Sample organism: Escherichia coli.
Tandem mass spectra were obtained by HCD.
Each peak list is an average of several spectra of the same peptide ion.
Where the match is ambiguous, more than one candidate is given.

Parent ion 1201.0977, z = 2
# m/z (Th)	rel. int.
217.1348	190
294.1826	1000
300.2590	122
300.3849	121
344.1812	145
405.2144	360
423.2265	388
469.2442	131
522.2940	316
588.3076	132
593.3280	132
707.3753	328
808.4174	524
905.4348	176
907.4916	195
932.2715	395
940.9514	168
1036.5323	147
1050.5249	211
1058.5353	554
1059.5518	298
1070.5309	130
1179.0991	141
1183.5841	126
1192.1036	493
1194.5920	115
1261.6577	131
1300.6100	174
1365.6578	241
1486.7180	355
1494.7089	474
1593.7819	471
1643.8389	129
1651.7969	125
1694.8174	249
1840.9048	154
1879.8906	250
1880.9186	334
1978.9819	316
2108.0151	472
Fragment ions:
294.1826: y(2)
423.2265: y(3)
522.2940: y(4)
593.3280: y(5)
707.3753: y(7)
808.4174: y(8)
907.4916: y(9)
1036.5323: y(10)
1840.9048: y(17)
1050.5249: y(20)(2+)
1365.6578: b(13)
1494.7089: b(14)
1593.7819: b(15)
1694.8174: b(16)
1879.8906: b(19)
1978.9819: b(20)
2108.0151: b(21)
405.2144: y(3)-18
1070.5309: b(11)-17
1192.1036: precursor-18(2+)
1880.9186: b(19) iso1
Putative peptide: STLSATLAGREDYEVTGGAVEFK (strong)
PTMs: none
Chemical formula: C104H165N27O38
Monoisotopic mass: 2400.1809 Da
Bonds covered: 10 of 22
Residues whose order the peaks leave open: S1-L3, S4-T6, L7-Y13, F22-K23